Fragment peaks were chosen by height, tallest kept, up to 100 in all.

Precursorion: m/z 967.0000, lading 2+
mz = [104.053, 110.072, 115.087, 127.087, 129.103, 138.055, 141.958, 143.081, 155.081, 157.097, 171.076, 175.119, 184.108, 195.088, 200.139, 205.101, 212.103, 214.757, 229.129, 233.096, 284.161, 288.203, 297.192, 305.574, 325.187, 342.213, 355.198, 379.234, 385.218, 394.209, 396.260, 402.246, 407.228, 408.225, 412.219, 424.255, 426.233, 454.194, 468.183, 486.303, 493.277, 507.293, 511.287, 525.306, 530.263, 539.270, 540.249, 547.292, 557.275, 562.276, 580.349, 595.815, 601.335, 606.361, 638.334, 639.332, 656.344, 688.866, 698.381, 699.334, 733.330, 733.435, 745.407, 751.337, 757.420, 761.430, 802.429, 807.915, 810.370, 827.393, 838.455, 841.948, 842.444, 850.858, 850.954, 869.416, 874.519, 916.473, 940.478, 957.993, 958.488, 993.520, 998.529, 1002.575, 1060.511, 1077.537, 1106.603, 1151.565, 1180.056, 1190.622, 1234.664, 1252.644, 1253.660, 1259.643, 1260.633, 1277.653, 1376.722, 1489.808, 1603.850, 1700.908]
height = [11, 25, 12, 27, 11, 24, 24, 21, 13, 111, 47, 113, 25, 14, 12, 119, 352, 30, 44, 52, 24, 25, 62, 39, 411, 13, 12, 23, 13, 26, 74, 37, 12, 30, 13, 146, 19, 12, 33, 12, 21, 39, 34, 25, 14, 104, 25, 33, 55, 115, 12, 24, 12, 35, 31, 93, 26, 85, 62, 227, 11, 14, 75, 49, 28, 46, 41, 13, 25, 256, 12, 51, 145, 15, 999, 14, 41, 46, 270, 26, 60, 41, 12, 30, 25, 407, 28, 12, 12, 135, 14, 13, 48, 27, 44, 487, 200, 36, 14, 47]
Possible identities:
- TMPNLVSLHLQHC[+57.0215]NIR (very high, 99%)
Formula: C82H137N27O23S2
Calculated mass: 1931.9822 Da
Precursor mass error: +1.7 ppm
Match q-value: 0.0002
Species: Mus musculus
Measured neutral mass: 1931.985 Da
Peak assignments: y(1) at 175.119 | y(2) at 288.203 | y(3) at 402.246 | y(4) at 562.276 | y(5) at 699.334 | y(6) at 827.393 | y(7) at 940.478 | y(8) at 1077.537 | y(8)++ at 539.270 | y(9) at 1190.622 | y(9)++ at 595.815 | y(10) at 1277.653 | y(10)++ at 639.332 | y(11) at 1376.722 | y(11)++ at 688.866 | y(12) at 1489.808 | y(12)++ at 745.407 | y(13) at 1603.850 | y(13)++ at 802.429 | y(14) at 1700.908 | y(14)++ at 850.954 | y(15)++ at 916.473 | b(2) at 233.096 | b(5) at 557.275 | b(6) at 656.344 | b(9) at 993.520 | b(10) at 1106.603 | b(11) at 1234.664 | y(3)-NH3 at 385.218 | y(6)-NH3 at 810.370 | y(8)-NH3 at 1060.511 | y(10)-H2O at 1259.643 | y(10)-NH3 at 1260.633 | y(14)-H2O++ at 841.948 | y(14)-NH3++ at 842.444 | b(5)-NH3 at 540.249 | b(6)-H2O at 638.334 | b(8)-H2O at 838.455 | a(2) at 205.101 | p-H2O++ at 957.993 | p-NH3++ at 958.488 | internal-PN-CO at 184.108 | internal-PN at 212.103 | internal-PNL at 325.187 | internal-PNLV at 424.255 | internal-PNLVS at 511.287 | M immonium at 104.053 | H immonium at 110.072

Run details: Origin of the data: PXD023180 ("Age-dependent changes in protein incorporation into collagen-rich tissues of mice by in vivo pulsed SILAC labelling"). The sample was prepared from Mus musculus. Digestion: trypsin. Fragment ions were generated by HCD.